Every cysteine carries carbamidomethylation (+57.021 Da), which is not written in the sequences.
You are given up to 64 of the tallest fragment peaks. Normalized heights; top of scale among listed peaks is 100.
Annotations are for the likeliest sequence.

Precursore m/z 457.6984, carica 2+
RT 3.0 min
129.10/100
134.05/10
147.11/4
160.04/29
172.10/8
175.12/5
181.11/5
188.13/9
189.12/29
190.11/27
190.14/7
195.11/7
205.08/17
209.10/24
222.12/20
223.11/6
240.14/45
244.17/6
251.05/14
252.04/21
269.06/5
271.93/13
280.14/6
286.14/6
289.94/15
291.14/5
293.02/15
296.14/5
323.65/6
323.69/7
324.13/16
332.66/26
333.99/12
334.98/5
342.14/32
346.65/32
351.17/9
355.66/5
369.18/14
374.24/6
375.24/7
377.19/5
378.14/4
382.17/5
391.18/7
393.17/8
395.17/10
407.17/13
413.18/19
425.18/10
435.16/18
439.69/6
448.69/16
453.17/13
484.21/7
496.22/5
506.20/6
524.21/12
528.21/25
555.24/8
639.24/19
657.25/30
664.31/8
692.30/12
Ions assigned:
| m/z | ion |
|---|---|
| 134.05 | y1 |
| 205.08 | y2 |
| 342.14 | y3 |
| 413.18 | y4 |
| 528.21 | y5 |
| 657.25 | y6 |
| 393.17 | y7(2+) |
| 355.66 | b6(2+) |
| 391.18 | b7(2+) |
| 324.13 | y3-H2O |
| 395.17 | y4-H2O |
| 639.24 | y6-H2O |
| 240.14 | b2-H2O |
| 369.18 | b3-H2O |
| 484.21 | b4-H2O |
| 555.24 | b5-H2O |
| 692.30 | b6-H2O |
| 346.65 | b6-H2O(2+) |
| 382.17 | b7-H2O(2+) |
| 448.69 | precursor-H2O(2+) |
| 280.14 | AHA internal |
| 453.17 | EDAH internal |
Best match: EKEDAHAD (confidence 0.99)
Chemical formula: C36H55N11O17
Theoretical neutral mass: 913.3777 Da
Share of listed intensity explained: 39%
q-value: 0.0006
Taxon: Homo sapiens
Neutral mass: 913.382 Da
Specificity: one end was not made by the enzyme

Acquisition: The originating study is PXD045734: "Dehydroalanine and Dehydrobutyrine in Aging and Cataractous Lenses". Species sampled: Homo sapiens. Recorded for this sample: material: lens fiber cells; extract: urea-insoluble fraction; lens region: inner nucleus. Protein cleavage by trypsin. Peptides were fragmented with HCD and the spectra were recorded on Q Exactive.